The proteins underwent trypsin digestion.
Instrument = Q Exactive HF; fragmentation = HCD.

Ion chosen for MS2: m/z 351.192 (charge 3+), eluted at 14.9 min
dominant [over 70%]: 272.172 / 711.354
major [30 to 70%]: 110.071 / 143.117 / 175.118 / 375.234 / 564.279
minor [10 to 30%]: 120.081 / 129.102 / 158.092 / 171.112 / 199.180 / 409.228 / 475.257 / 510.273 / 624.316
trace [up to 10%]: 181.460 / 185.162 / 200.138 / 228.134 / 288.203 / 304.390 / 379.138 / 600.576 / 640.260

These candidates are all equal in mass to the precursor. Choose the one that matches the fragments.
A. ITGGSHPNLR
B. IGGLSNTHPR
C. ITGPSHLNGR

Answer: B, IGGLSNTHPR. Match counts for b and y ions: 2 for A, 8 for B and 1 for C.

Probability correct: 99%
Annotated peaks:
175.118: y1+
272.172: y2+
409.228: y3+
510.273: y4+
624.316: y5+
711.354: y6+
171.112: b2+
228.134: b3+
158.092: y1-NH3+
143.117: a2+
200.138: a3+
110.071: immonium H